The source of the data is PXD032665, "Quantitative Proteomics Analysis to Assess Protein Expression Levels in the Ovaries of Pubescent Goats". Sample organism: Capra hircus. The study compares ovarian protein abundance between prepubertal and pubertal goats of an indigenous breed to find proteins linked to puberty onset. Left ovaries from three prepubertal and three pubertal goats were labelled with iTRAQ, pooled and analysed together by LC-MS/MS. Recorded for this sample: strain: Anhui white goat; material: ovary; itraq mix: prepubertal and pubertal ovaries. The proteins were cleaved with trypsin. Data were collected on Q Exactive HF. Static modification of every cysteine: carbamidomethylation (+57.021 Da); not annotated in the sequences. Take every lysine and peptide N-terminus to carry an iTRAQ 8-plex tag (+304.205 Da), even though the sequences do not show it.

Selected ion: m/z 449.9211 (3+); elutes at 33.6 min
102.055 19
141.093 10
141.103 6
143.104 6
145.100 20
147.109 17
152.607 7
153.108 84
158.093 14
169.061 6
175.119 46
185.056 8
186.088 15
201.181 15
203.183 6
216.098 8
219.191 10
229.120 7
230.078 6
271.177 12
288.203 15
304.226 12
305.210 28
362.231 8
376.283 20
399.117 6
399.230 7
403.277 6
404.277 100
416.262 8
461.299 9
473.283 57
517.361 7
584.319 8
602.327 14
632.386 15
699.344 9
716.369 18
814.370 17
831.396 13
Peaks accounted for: [(102.055, "immonium E"), (158.093, "y1-17"), (175.119, "y1"), (186.088, "internal GQ"), (229.120, "internal LD"), (230.078, "internal DN"), (271.177, "y2-17"), (288.203, "y2"), (376.283, "a1"), (404.277, "b1"), (416.262, "y3"), (473.283, "y4"), (517.361, "b2"), (584.319, "y5-18"), (602.327, "y5"), (632.386, "b3"), (699.344, "y6-17"), (716.369, "y6"), (814.370, "y7-17"), (831.396, "y7")]
Peptide call: VLDNEGQLR
Posterior probability: 99%
Next best: none in contention
Elemental formula: C50[13C]7H98N17[15N]O19 | Monoisotopic mass: 1346.7461 Da | Mass error: -3.4 ppm | Explained intensity: 60% | Bond coverage: 8 of 8 | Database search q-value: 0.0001 | Precursor neutral mass: 1346.741 Da | Order not shown by the fragments: none